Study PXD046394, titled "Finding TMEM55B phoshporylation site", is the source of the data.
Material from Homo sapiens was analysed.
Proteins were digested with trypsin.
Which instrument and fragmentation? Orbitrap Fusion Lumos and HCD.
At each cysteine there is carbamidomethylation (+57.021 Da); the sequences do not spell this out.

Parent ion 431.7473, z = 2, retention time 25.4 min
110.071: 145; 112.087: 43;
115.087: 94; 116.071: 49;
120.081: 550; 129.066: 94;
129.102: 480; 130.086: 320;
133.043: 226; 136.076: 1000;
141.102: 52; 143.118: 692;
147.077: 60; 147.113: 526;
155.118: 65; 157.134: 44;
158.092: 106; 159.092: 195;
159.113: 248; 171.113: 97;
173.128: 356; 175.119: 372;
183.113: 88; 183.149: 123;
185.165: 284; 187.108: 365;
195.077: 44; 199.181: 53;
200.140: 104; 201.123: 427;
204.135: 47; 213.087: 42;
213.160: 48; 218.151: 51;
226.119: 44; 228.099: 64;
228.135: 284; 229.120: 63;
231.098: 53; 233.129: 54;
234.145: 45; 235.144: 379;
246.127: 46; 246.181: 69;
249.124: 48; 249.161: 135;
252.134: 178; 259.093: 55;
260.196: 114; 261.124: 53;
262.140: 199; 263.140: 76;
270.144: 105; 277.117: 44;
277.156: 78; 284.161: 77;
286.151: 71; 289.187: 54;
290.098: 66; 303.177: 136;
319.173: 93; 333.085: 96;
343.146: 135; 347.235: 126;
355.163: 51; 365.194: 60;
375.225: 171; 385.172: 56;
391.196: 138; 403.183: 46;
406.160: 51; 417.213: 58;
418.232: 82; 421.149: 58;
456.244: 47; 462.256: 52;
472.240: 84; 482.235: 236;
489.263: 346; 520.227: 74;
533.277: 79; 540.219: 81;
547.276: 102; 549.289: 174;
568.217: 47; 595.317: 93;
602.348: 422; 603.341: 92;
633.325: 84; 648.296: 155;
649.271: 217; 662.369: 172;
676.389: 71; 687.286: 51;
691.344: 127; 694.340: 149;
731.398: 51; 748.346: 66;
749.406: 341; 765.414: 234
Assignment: ISISDSIK
Confidence: 0.99
Also possible: none found
Modified residues: none; Formula: C37H67N9O14; Calculated monoisotopic mass: 861.4807 Da; Mass error: -0.8 ppm; Explained intensity: 21%; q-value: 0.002; Measured neutral mass: 861.480 Da
Fragment ions:
- y1, 147.113
- y2, 260.196
- y4, 462.256
- y5, 549.289
- y6, 662.369
- y7, 749.406
- b2, 201.123
- y1-H2O, 129.102
- y1-NH3, 130.086
- y7-H2O, 731.398
- b2-H2O, 183.113
- a2, 173.128